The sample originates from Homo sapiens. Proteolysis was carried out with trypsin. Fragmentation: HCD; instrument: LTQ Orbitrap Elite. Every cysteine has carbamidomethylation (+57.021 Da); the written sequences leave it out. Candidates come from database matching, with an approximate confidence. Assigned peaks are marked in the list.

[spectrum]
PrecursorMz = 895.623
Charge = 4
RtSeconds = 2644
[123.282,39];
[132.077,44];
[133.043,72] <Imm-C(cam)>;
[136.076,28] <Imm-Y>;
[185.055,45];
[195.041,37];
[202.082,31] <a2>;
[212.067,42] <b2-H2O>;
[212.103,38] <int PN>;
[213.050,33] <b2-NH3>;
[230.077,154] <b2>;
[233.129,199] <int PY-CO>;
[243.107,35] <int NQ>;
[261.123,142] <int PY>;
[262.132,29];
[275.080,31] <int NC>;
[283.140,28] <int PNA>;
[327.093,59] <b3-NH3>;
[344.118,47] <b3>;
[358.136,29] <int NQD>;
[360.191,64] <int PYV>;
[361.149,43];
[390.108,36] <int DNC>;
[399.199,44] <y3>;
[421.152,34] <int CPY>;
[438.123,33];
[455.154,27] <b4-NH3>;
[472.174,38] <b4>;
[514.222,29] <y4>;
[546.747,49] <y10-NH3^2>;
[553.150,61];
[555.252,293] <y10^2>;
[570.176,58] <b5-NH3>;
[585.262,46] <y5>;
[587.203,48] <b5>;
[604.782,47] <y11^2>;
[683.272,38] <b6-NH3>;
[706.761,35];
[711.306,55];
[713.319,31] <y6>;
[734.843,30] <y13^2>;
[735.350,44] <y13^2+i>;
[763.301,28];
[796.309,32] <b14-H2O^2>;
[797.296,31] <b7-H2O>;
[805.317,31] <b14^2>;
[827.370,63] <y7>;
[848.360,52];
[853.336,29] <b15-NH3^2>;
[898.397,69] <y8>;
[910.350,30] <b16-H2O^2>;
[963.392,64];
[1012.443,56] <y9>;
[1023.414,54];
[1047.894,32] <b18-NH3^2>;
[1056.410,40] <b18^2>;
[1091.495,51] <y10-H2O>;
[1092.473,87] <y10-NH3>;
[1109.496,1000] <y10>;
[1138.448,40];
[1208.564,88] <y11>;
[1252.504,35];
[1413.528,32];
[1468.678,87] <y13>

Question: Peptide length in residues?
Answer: Length: 31 residues.

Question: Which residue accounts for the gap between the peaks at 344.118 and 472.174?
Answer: The spacing comes out at 128.056. That corresponds to glutamine (Q), residue mass 128.059.

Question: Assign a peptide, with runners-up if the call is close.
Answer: DNNQDIDEDGHQNNLDNCPYVPNANQADHDK (confidence 0.99)